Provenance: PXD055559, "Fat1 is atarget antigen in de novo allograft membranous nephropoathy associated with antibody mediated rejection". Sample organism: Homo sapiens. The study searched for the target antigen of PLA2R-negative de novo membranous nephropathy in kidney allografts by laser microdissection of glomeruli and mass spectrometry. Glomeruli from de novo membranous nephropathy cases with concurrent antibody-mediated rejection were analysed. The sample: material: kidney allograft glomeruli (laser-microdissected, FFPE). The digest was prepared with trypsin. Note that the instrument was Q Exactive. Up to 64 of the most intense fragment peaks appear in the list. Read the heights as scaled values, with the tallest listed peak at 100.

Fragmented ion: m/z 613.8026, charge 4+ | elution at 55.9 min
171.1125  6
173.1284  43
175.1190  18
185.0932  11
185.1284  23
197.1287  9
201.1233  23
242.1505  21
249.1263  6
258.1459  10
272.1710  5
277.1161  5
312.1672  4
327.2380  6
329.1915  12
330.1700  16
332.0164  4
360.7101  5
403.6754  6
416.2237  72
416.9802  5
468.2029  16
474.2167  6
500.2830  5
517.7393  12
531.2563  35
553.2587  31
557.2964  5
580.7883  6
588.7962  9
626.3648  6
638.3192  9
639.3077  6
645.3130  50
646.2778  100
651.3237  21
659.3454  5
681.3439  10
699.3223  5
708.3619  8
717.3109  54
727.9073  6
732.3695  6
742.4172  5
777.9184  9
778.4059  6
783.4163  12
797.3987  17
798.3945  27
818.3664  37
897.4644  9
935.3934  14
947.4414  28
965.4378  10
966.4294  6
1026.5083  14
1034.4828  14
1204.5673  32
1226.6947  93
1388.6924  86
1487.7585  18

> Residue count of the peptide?
Length: 23 residues.

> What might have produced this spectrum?
1. ALGISPFHEHAEVVFTAN[Deamidated]DSGPR 0.99

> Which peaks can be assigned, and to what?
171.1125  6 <internal-LG>
173.1284  43 <internal-IS-CO>
175.1190  18 <y_1>
185.0932  11 <internal-SP>
185.1284  23 <b_2>
197.1287  9 <none>
201.1233  23 <internal-IS>
242.1505  21 <b_3>
249.1263  6 <none>
258.1459  10 <internal-GIS>
272.1710  5 <y_2>
277.1161  5 <none>
312.1672  4 <y_3-NH3>
327.2380  6 <none>
329.1915  12 <y_3>
330.1700  16 <none>
332.0164  4 <none>
360.7101  5 <none>
403.6754  6 <none>
416.2237  72 <y_4>
416.9802  5 <none>
468.2029  16 <none>
474.2167  6 <y_9-H2O++>
500.2830  5 <none>
517.7393  12 <none>
531.2563  35 <y_5>
553.2587  31 <none>
557.2964  5 <none>
580.7883  6 <b_11++>
588.7962  9 <none>
626.3648  6 <none>
638.3192  9 <none>
639.3077  6 <none>
645.3130  50 <b_12++>
646.2778  100 <y_6>
651.3237  21 <none>
659.3454  5 <none>
681.3439  10 <none>
699.3223  5 <none>
708.3619  8 <none>
717.3109  54 <y_7>
727.9073  6 <none>
732.3695  6 <none>
742.4172  5 <none>
777.9184  9 <none>
778.4059  6 <none>
783.4163  12 <none>
797.3987  17 <none>
798.3945  27 <none>
818.3664  37 <y_8>
897.4644  9 <none>
935.3934  14 <none>
947.4414  28 <none>
965.4378  10 <y_9>
966.4294  6 <none>
1026.5083  14 <none>
1034.4828  14 <none>
1204.5673  32 <none>
1226.6947  93 <none>
1388.6924  86 <b_13>
1487.7585  18 <b_14>